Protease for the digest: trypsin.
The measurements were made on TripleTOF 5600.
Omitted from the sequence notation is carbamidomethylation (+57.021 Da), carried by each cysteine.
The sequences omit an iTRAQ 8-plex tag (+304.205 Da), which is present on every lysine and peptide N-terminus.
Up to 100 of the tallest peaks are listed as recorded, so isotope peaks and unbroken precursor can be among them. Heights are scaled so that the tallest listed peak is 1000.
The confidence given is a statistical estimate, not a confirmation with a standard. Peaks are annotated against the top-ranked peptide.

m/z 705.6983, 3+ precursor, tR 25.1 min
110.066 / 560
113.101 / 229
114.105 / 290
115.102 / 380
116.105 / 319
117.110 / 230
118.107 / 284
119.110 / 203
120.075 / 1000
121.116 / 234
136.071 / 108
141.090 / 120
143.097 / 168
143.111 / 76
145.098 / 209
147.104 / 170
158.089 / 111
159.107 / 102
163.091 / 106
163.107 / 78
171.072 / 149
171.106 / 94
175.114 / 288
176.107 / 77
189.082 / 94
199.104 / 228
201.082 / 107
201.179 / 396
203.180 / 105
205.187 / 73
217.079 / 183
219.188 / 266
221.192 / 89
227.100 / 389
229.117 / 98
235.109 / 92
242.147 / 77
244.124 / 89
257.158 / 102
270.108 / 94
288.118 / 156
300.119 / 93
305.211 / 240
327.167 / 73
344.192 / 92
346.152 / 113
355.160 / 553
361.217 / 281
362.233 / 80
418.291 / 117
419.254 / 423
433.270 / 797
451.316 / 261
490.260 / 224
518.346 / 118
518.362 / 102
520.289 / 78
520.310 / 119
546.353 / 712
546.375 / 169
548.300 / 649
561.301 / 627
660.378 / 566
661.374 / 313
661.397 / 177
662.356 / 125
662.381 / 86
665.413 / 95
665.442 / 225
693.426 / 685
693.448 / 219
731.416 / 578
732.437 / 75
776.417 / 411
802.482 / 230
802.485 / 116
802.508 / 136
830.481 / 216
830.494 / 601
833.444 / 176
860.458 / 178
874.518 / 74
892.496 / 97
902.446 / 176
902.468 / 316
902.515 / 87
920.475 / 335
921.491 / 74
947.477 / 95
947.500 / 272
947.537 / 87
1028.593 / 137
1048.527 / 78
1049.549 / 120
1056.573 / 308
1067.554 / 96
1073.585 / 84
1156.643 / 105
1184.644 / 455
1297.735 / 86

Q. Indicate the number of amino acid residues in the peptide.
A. Residue count: 17.

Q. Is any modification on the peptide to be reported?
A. No.

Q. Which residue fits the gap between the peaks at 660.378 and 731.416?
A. Observed 71.038, residue mass 71.037, matched to alanine (A).

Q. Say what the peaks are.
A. 548.300 (b2), 561.301 (y5), 731.416 (y7), 660.378 (y6), 419.254 (b1), 776.417 (b4), 115.102 (reporter ion), 920.475 (b6), 116.105 (reporter ion), 114.105 (reporter ion), 118.107 (reporter ion), 361.217 (y3), 121.116 (reporter ion), 117.110 (reporter ion), 113.101 (reporter ion), 490.260 (y4), 119.110 (reporter ion), 860.458 (y8), 661.397 (b3), 833.444 (b5), 902.446 (b6-18), 520.310 (a2), 257.158 (y2-17), 1067.554 (b7), 947.477 (y9), 344.192 (y3-17), 1048.527 (y10)

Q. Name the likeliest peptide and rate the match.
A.
1. NELDGSFTSEAVAESVR, firm

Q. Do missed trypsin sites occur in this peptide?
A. Zero.

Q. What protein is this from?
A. Glycosyltransferase (Ahy_B03g062857, A0A444ZVQ8), residues 408 to 424.

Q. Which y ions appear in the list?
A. y3, y4, y5, y6, y7, y8, y9 and y10.